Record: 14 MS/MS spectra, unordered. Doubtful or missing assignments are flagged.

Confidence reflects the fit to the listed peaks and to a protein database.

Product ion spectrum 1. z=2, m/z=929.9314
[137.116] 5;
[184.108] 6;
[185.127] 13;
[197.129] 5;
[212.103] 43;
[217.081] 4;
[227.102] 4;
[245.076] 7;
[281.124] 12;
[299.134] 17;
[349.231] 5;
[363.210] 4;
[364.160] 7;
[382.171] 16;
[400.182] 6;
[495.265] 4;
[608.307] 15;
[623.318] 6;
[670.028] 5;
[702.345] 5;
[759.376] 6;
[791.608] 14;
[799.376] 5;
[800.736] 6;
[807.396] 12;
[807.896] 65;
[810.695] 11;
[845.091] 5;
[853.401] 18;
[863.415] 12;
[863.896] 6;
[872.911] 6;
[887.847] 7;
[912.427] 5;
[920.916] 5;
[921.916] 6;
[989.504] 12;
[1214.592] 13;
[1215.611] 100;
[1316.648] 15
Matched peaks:
ion	m/z
internal-PN-CO	184.108
y1	185.127
internal-PN	212.103
a2	217.081
internal-EP	227.102
b2	245.076
internal-PNS-H2O	281.124
internal-PNS	299.134
internal-PEK[Label:13C(6)15N(2)]	363.210
internal-PNST	400.182
y3	495.265
y9 2+	608.307
y4	623.318
y11 2+	702.345
y12 2+	759.376
y13-NH3 2+	799.376
y13 2+	807.896
y6	853.401
y14-H2O 2+	863.415
y14-NH3 2+	863.896
prec-H2O 2+	920.916
y7	989.504
y9	1215.611
y10	1316.648
Call: DEPNSTPEK[Label:13C(6)15N(2)]TEQFYR[Label:13C(6)15N(4)] [high]

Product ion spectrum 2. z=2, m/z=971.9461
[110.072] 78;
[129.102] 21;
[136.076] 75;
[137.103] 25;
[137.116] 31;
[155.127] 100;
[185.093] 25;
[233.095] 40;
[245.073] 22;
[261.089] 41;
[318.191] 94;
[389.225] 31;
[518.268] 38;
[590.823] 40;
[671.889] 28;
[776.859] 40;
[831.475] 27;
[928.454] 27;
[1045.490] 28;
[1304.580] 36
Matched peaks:
ion	m/z
imm(H)	110.072
imm(Y)	136.076
y1-H2O	137.116
y1	155.127
a2	233.095
b2	261.089
y2	318.191
y3	389.225
y4	518.268
y13-NH3 2+	776.859
y9	1045.490
y11	1304.580
Call: EMIQHC[Carbamidomethyl]VNANIDEAYK[Label:13C(6)15N(2)] [fairly high]

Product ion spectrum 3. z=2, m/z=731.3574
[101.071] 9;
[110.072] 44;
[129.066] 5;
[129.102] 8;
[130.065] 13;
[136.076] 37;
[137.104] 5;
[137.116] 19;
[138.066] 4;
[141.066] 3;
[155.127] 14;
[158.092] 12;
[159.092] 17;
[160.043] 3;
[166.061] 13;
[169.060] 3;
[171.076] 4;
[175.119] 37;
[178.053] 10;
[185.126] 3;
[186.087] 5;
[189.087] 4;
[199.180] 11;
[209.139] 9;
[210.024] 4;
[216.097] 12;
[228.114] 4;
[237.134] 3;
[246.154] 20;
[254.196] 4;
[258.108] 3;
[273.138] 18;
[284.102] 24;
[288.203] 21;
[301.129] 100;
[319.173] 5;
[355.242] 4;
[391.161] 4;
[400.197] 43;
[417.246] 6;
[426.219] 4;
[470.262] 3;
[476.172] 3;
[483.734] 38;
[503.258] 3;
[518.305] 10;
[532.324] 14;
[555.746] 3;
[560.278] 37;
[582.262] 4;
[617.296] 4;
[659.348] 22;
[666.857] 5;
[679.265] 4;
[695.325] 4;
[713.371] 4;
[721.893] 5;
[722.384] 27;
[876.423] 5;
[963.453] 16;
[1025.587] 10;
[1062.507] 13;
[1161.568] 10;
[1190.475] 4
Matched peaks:
ion	m/z
imm(H)	110.072
imm(Y)	136.076
y1-H2O	137.116
y1	155.127
internal-SGA	216.097
y2	254.196
a2	273.138
b2	301.129
y3	355.242
b3	400.197
y4	518.305
y8	876.423
y9	963.453
y10	1062.507
y11	1161.568
Call: YHVVSGADDYTVK[Label:13C(6)15N(2)] [high]

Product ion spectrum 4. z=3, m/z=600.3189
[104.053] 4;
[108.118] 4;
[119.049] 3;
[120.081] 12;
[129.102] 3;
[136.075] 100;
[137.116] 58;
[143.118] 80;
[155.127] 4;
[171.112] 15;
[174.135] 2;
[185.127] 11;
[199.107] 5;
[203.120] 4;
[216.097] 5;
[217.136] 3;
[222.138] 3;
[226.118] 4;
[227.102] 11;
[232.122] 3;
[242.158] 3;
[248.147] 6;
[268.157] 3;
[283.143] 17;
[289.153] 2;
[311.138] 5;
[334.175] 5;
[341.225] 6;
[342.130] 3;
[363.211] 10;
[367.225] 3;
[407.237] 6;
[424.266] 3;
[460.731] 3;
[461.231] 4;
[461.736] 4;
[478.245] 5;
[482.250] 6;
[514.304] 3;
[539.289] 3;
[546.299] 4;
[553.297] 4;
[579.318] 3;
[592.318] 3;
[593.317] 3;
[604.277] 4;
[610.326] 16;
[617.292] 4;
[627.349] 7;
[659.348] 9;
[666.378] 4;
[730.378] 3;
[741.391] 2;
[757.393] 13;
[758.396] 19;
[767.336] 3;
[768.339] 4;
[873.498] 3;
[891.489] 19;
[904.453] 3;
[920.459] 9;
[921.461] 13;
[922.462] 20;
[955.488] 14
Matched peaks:
ion	m/z
imm(M)	104.053
y1	185.127
b2	268.157
b3	367.225
y8 2+	478.245
b4	482.250
y9-CH4SO 2+	514.304
y9 2+	546.299
y5-CH4SO	553.297
y5	617.292
y11-CH4SO 2+	627.349
y11 2+	659.348
y6-CH4SO	666.378
y6	730.378
b13-H2O 2+	741.391
y13-H2O 2+	757.393
y8-CH4SO	891.489
y8	955.488
Call: K[Label:13C(6)15N(2)]MVDPEK[Label:13C(6)15N(2)]PQLGM[Oxidation]IDR[Label:13C(6)15N(4)] [fairly high]

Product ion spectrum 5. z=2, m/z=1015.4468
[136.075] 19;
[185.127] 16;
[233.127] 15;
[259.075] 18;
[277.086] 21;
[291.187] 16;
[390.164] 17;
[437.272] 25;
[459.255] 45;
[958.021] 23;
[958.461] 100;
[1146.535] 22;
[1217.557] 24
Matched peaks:
ion	m/z
imm(Y)	136.075
y1	185.127
b2-H2O	259.075
b2	277.086
internal-PYE	390.164
y9	958.461
y11	1146.535
Call: EM[Oxidation]FPYEASTPTGISASC[Carbamidomethyl]R[Label:13C(6)15N(4)] [low]

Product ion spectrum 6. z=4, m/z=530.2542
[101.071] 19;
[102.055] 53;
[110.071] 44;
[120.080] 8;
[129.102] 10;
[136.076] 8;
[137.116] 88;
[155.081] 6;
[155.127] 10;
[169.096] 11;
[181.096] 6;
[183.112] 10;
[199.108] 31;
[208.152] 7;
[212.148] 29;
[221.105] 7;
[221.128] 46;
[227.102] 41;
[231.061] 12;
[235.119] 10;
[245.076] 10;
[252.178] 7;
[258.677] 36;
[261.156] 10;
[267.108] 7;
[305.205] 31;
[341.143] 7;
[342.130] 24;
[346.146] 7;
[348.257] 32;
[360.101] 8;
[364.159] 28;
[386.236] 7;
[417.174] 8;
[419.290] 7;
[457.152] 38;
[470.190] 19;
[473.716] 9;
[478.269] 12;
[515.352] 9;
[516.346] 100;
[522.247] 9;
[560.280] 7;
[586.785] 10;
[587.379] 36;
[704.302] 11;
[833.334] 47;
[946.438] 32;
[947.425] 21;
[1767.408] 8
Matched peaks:
ion	m/z
imm(E)	102.055
imm(H)	110.071
y1-H2O	137.116
y1	155.127
y2	212.148
y5 2+	258.677
internal-PAK[Label:13C(6)15N(2)]	305.205
internal-PEGG	341.143
internal-PED	342.130
y3	348.257
internal-EDD	360.101
internal-PEH	364.159
y4	419.290
internal-PEDD	457.152
internal-PEGGE	470.190
b9 2+	473.716
y5	516.346
b10 2+	522.247
y11 2+	586.785
y6	587.379
Call: LPEHPEGGEPEDDEAPAK[Label:13C(6)15N(2)]GK[Label:13C(6)15N(2)] [fairly high]

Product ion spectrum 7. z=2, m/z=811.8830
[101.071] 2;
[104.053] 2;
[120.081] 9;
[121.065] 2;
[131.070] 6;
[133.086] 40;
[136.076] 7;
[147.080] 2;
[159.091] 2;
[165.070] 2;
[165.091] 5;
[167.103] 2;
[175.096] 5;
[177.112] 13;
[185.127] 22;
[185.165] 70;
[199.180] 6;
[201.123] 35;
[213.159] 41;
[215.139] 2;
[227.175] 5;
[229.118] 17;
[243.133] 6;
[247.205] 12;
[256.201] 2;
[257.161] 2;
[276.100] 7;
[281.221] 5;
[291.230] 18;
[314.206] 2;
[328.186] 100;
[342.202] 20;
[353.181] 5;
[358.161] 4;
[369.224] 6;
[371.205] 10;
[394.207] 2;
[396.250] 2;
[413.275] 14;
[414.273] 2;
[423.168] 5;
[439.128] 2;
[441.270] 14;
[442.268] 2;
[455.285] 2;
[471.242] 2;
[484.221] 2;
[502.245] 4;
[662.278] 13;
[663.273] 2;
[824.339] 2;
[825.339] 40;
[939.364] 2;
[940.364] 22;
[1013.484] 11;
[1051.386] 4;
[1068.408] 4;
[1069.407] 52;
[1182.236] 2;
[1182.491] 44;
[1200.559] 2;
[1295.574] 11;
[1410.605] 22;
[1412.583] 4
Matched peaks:
ion	m/z
imm(M)	104.053
imm(Y)	136.076
imm(W)	159.091
y1	185.127
a2	185.165
internal-IL-CO	199.180
internal-LD-CO	201.123
b2	213.159
internal-LE-CO	215.139
internal-IL	227.175
internal-LD	229.118
internal-LE	243.133
b3	328.186
internal-LDI	342.202
internal-LED	358.161
y2	371.205
a4	413.275
internal-DYC[Carbamidomethyl]	439.128
b4	441.270
internal-LDIL	455.285
internal-DILE	471.242
y3	502.245
y4	662.278
y5	825.339
y6	940.364
y7	1069.407
y8	1182.491
y9	1295.574
y10	1410.605
Call: VLDILEDYC[Carbamidomethyl]MWR[Label:13C(6)15N(4)] [high]

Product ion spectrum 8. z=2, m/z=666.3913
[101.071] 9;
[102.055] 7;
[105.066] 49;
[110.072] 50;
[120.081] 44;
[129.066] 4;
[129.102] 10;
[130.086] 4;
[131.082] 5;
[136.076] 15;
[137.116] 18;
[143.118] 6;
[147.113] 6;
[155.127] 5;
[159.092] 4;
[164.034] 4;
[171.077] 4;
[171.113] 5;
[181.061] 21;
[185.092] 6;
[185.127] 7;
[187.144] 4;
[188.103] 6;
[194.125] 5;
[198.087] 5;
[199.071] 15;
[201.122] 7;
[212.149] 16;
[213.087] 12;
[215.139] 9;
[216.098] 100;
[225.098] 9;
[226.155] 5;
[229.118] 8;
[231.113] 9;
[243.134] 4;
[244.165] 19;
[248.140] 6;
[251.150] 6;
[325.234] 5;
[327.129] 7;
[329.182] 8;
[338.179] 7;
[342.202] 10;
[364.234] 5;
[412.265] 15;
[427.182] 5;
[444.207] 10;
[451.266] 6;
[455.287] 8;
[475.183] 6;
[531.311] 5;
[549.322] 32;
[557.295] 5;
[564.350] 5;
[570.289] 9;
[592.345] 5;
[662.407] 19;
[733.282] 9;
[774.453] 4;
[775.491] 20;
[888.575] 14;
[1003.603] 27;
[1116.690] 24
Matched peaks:
ion	m/z
imm(E)	102.055
y1-H2O	137.116
y1	155.127
a2	188.103
b2-H2O	198.087
b2-NH3	199.071
b2	216.098
b3	329.182
internal-IEV	342.202
b5	557.295
y6	775.491
y8	1003.603
y9	1116.690
Call: TNIEVEK[Label:13C(6)15N(2)]LLEK[Label:13C(6)15N(2)] [low]

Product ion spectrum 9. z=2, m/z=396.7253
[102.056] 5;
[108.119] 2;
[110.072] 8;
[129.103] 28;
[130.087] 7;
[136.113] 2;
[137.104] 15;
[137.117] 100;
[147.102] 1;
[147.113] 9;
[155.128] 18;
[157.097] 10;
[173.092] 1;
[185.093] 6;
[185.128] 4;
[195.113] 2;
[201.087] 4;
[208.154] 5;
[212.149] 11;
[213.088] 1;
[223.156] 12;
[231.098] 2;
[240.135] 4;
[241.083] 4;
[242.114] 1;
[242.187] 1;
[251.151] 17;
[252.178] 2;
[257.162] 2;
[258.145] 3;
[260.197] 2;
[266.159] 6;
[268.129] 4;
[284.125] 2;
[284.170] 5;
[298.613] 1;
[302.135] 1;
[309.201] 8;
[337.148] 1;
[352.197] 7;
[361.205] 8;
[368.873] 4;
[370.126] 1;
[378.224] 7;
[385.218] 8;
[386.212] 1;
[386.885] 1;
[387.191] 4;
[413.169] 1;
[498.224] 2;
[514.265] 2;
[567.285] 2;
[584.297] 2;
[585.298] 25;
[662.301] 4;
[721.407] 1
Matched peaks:
ion	m/z
imm(E)	102.056
y1-H2O	137.117
y1	155.128
b2	208.154
y2-H2O	266.159
internal-AET-H2O	284.125
y2	284.170
internal-AET	302.135
y6 2+	361.205
y3	385.218
y4	514.265
y5-H2O	567.285
y5	585.298
y6	721.407
Call: AK[Label:13C(6)15N(2)]AETEK[Label:13C(6)15N(2)] [high]

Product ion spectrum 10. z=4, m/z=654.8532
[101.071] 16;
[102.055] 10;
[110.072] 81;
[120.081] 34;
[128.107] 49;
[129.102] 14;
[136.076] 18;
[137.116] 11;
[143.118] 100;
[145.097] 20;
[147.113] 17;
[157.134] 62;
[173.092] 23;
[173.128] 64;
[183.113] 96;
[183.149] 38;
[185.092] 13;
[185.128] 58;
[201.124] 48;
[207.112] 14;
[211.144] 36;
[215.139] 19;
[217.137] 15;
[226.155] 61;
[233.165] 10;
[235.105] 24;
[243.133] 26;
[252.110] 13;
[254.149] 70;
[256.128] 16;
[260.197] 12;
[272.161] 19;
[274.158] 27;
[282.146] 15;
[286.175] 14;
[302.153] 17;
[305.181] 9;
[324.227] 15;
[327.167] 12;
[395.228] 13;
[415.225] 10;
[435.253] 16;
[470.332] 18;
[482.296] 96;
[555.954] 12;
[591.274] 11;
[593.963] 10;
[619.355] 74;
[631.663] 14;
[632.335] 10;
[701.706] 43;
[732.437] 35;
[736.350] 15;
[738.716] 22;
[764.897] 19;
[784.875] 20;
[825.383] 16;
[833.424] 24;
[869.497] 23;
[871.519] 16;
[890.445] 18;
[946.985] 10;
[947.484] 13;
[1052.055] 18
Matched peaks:
ion	m/z
imm(Q)	101.071
imm(E)	102.055
imm(H)	110.072
internal-TA-CO	145.097
internal-TA	173.092
a2	173.128
b2-H2O	183.113
internal-PI-CO	183.149
internal-PS	185.092
y1	185.128
b2	201.124
internal-PI	211.144
internal-IE-CO	215.139
internal-IE	243.133
internal-NH	252.110
b3-H2O	254.149
b3	272.161
internal-TAI	286.175
internal-PII	324.227
y7 2+	435.253
y4	482.296
y16 3+	555.954
y17 3+	593.963
y5	619.355
y18 3+	631.663
y20 3+	701.706
y6	732.437
y15 2+	764.897
y16 2+	833.424
y7	869.497
y17 2+	890.445
y18 2+	946.985
y18 2+ 13C	947.484
y20 2+	1052.055
Call: VTAIEPIINHGGASASTQHLHPSLR[Label:13C(6)15N(4)] [high]

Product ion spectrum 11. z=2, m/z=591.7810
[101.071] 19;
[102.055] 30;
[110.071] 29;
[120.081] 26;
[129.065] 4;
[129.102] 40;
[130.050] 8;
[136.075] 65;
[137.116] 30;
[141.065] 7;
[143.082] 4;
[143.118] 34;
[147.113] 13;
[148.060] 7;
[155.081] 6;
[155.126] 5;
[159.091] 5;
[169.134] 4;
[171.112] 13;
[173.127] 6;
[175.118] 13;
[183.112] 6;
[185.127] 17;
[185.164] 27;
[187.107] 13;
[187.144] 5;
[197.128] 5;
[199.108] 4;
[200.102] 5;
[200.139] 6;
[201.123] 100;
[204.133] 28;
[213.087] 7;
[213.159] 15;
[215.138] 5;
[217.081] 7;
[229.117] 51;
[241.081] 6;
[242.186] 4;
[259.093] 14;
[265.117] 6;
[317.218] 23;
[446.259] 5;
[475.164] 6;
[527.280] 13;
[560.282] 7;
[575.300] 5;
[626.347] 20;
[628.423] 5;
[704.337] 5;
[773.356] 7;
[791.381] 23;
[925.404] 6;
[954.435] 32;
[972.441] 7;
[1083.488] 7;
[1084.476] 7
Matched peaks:
ion	m/z
imm(E)	102.055
y1-H2O	129.102
imm(Y)	136.075
y1	147.113
a2	201.123
b2	229.117
y2-H2O	242.186
y3	446.259
y4	575.300
y5	704.337
y6-H2O	773.356
y6	791.381
y7	954.435
y8	1083.488
Call: VEYSEEE[Carbamidomethyl]LK [very low]; else VEYSEEELK[Carbamidomethyl] [very low]

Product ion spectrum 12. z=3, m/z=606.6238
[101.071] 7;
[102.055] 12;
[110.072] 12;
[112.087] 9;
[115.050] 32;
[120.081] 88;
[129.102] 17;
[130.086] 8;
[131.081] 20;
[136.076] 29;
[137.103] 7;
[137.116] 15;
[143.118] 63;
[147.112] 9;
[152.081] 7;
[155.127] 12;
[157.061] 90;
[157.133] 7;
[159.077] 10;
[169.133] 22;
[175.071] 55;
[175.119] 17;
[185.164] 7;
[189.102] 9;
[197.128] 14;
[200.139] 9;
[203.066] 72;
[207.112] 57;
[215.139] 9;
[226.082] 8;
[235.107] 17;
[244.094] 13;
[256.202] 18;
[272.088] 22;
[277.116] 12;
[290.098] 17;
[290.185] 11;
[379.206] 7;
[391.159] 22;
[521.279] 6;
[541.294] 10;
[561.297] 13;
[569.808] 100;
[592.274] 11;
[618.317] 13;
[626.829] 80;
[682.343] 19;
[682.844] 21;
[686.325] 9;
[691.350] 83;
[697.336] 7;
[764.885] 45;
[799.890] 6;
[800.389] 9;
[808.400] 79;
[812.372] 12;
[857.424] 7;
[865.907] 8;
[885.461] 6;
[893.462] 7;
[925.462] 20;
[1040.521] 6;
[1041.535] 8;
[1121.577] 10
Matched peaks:
ion	m/z
imm(Q)	101.071
imm(E)	102.055
imm(H)	110.072
imm(R-NH3)	112.087
y1-H2O	115.050
imm(F)	120.081
internal-PV-CO	169.133
a2	175.071
internal-PV	197.128
b2	203.066
internal-SF-CO	207.112
internal-EN-H2O	226.082
internal-SF	235.107
internal-EN	244.094
b3-H2O	272.088
internal-FE	277.116
b3	290.098
internal-FEN	391.159
y8 2+	521.279
y9-NH3 2+	561.297
y9 2+	569.808
y10-NH3 2+	618.317
y10 2+	626.829
y11-H2O 2+	682.343
y11-H2O 2+ 13C	682.844
y11 2+	691.350
y12 2+	764.885
y13-NH3 2+	799.890
y13-NH3 2+ 13C	800.389
y13 2+	808.400
y6-NH3	812.372
y14 2+	865.907
y7-NH3	925.462
y9-NH3	1121.577
Call: SDSFENPVLQQHFRN [high]
Cleavage: one end was not made by the enzyme

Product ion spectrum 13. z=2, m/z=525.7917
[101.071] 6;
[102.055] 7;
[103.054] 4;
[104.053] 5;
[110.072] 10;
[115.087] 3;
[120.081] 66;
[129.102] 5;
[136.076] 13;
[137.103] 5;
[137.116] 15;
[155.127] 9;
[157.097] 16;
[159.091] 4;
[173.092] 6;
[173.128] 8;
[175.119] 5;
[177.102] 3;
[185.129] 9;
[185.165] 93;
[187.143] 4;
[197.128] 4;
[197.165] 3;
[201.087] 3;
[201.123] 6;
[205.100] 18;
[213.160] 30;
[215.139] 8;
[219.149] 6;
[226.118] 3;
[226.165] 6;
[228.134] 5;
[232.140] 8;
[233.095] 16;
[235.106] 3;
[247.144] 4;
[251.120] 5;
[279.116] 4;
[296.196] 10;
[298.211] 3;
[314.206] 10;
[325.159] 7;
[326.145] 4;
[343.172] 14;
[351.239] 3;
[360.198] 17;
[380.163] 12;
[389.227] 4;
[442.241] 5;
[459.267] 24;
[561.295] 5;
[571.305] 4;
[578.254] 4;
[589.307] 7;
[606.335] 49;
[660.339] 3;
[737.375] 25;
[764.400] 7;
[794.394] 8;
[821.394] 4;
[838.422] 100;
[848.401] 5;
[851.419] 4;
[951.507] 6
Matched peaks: no ion series assigned
Call: unknown

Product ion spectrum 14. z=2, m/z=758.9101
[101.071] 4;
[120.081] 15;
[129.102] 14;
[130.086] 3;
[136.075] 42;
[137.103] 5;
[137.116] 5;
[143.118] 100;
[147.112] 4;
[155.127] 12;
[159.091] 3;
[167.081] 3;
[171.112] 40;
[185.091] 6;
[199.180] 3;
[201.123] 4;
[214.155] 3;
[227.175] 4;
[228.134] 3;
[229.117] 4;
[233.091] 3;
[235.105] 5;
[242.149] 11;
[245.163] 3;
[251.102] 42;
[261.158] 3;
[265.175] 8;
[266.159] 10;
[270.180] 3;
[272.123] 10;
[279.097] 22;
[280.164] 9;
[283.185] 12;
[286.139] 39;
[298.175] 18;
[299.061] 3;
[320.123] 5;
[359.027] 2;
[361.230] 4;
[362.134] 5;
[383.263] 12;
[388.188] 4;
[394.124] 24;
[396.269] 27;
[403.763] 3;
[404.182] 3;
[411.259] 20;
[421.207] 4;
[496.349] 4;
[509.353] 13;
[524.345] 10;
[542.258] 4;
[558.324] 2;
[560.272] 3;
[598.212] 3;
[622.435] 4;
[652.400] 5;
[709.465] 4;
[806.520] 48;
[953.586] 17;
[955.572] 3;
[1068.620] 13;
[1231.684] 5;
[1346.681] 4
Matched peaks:
ion	m/z
imm(Q)	101.071
imm(F)	120.081
imm(Y)	136.075
y1-H2O	137.116
a2	143.118
y1	155.127
internal-PS-H2O	167.081
b2	171.112
internal-PS	185.091
internal-LI-CO	199.180
internal-SL	201.123
internal-LQ-CO	214.155
internal-LI	227.175
internal-ID	229.117
internal-LQ	242.149
internal-DY-CO	251.102
y2-H2O	265.175
y2-NH3	266.159
internal-DY	279.097
internal-PSL-H2O	280.164
y2	283.185
b3	286.139
internal-PSL	298.175
internal-DYD	394.124
y3	396.269
y7 2+	403.763
internal-PSLI	411.259
y4	509.353
internal-PSLIL	524.345
y5	622.435
internal-PSLILQ	652.400
y6	709.465
y7	806.520
y8	953.586
y9	1068.620
y10	1231.684
Call: GIDYDFPSLILQK[Label:13C(6)15N(2)] [high]

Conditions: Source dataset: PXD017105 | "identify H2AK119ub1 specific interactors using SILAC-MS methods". Material from Homo sapiens was analysed. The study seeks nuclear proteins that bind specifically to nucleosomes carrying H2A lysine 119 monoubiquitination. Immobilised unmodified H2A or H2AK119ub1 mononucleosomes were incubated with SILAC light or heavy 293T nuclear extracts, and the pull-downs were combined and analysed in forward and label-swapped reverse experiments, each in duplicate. The sample: strain: HEK293T; material: nuclear extract pull-down; extract: mononucleosome pull-down, in-gel digest; bait: H2AK119ub1 mononucleosome and unmodified H2A mononucleosome mixed. Cleaved with trypsin. Peptides were fragmented with HCD and the spectra were recorded on Q Exactive.